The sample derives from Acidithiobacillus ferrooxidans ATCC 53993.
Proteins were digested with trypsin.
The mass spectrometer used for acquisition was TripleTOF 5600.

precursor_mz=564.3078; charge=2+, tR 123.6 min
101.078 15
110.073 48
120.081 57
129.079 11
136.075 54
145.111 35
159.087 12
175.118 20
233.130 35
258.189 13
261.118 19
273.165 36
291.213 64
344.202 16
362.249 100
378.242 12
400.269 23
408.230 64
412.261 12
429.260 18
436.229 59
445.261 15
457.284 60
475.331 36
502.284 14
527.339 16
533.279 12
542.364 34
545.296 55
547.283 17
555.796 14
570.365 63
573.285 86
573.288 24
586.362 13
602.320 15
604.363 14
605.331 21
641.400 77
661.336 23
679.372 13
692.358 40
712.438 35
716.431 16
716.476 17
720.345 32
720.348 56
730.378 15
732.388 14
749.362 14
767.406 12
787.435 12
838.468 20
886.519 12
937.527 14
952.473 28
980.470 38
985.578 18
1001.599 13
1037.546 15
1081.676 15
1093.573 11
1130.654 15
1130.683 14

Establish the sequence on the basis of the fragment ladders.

The precursor sits at m/z 564.3078 with charge 2+, so the neutral mass is 1126.601 Da.

b ions in order from the N-terminus, measured from a proton (1.007):
b1 258.189: +257.182 = L/I with the terminal +144.10
b3 400.269: +142.080 = a gap consistent with A + A
b4 457.284: +57.015 = G
b5 570.365: +113.081 = L/I
b6 641.400: +71.035 = A
b7 712.438: +71.038 = A
(MH+ - H2O) less the final b ion: 397.16 = unidentified residues

Together the steps give [iTRAQ4plex]-L[142.080 Da]GLAA[397.16 Da], with each open stretch written as its mass. Each L may be isoleucine.

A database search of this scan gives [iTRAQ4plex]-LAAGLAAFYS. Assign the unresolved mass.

Gap 142.080 -> AA (142.074)
Gap 397.16 -> FYS (397.164)
Peptide mass: 1126.614 Da (calculated).

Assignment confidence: 0.99
Fragment annotation:
258.189 → b1
400.269 → b3
457.284 → b4
570.365 → b5
641.400 → b6
712.438 → b7
555.796 → prec-NH3++
120.081 → immonium F
136.075 → immonium Y